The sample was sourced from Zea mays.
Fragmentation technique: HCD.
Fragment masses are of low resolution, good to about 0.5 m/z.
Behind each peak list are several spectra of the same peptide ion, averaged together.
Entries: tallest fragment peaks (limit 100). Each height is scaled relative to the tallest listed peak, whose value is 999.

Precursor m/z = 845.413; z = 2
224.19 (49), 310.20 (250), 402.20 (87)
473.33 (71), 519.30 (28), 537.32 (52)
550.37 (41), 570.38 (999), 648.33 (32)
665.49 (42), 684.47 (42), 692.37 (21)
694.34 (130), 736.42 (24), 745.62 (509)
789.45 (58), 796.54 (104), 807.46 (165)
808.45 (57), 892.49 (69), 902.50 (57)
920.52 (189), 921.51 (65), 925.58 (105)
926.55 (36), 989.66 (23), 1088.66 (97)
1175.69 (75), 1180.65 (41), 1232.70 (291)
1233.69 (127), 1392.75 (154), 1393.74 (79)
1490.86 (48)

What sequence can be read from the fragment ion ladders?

The uncharged mass of the precursor at m/z 845.413 (2+) is 1688.811 Da.

Stepping through the y ions from the C-terminus, beginning from water plus a proton (19.018):
y2 310.20: +291.18 = a gap that fits K/Q + Y (order open)
y3 473.33: +163.13 = Y
y4 570.38: +97.05 = P
y6 796.54: +226.16 = a gap that fits E + P, or L/I + L/I (order open)
y7 925.58: +129.04 = E
y8 1088.66: +163.08 = Y
y9 1175.69: +87.03 = S
y10 1232.70: +57.01 = G
y? 1392.75: +160.05 = a gap that fits C + G (order open)
MH+ minus the last y ion: 297.07 = an unresolved gap

What the steps support is <297.07><160.05>GSYE<226.16>PY<291.18>; they leave the rest open.

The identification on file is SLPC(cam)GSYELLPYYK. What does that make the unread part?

297.07 = SLP (calculated 297.169)
160.05 = C(cam) (calculated 160.031)
226.16 = LL (calculated 226.168)
291.18 = YK (calculated 291.158)
Total: 1688.812 Da calculated, 1688.811 Da from the precursor.

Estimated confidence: 0.99
Annotated peaks: 310.20: y2; 473.33: y3; 570.38: y4; 796.54: y6; 925.58: y7; 1088.66: y8; 1175.69: y9; 1232.70: y10; 1392.75: y11; 745.62: y12++; 665.49: y5-H2O; 736.42: y12-H2O++; 989.66: b9-H2O; 926.55: y7 M+1; 1233.69: y10 M+1; 1393.74: y11 M+1